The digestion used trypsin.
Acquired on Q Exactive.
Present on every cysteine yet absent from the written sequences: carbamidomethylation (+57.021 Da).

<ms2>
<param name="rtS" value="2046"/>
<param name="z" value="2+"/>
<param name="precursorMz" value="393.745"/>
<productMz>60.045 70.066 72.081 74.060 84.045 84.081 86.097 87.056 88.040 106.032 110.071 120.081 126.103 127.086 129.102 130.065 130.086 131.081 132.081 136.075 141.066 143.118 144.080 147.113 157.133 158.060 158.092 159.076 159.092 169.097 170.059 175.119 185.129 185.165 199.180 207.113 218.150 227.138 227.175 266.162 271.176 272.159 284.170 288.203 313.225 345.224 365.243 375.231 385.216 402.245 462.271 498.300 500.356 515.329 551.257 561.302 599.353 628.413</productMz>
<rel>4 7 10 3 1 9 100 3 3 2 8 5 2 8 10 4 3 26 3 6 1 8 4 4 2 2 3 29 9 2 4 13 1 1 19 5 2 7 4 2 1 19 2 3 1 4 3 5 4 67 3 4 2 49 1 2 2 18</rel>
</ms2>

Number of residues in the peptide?
8 amino acid residues.

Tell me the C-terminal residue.
R (arginine).

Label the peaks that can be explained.
y1: 175.119
y2: 288.203
y3: 345.224
y4: 402.245
y5: 515.329
y6: 628.413
b2: 159.076
b3: 272.159
y1-NH3: 158.092
y2-NH3: 271.176
y4-NH3: 385.216
y5-NH3: 498.300
b2-H2O: 141.066
a1: 60.045
a2: 131.081
int AL-CO: 157.133
int AL: 185.129
int LI-CO: 199.180
int LI: 227.175
Imm-L/I: 86.097

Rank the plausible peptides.
  SALIGGIR, 99%

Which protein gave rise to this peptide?
Glycerol-3-phosphate dehydrogenase (RAM_04725, A0A9R0NRQ9), residues 165 to 172.

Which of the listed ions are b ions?
b2 and b3.